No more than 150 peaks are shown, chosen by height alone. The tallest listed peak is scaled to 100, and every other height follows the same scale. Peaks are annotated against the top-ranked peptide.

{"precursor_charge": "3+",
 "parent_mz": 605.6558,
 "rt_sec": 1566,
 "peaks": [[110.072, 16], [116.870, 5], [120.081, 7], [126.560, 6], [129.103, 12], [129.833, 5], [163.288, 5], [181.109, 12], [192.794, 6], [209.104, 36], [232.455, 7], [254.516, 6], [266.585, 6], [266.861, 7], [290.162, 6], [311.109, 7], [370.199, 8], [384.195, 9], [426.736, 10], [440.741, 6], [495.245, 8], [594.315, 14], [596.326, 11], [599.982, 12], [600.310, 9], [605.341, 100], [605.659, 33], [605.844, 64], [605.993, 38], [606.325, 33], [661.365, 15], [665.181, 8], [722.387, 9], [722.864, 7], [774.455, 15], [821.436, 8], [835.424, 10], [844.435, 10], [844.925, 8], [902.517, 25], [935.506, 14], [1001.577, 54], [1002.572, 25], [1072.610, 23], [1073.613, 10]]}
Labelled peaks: 594.315 y5, 722.387 y6, 821.436 y7, 935.506 y8, 722.864 y13++, 384.195 b7++, 440.741 b8++, 129.103 y1-H2O, 835.424 y15-NH3++, 599.982 parent-NH3+++, 605.659 parent+++, 110.072 imm. H, 120.081 imm. F, 605.993 parent+++ 13C, 606.325 parent+++ 13C2
Best candidate: KNKGDSHLNVQVSNFK
Conf.: 90%
Calculated monoisotopic mass: 1813.9435 Da
Backbone bonds with an ion: 6 of 15
Protein match: Protein LYRIC (MTDH, Q86UE4)
Position in protein: 246-261
Precursor neutral mass: 1813.946 Da

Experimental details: In terms of species, the sample is from Homo sapiens. Conditions of this sample: strain: HCCLM3; material: cells; treatment: ionizing irradiation; extract: CRTC2 pull-down, tryptic digest. Digestion: trypsin. Note that the data were acquired on Orbitrap Eclipse with HCD fragmentation.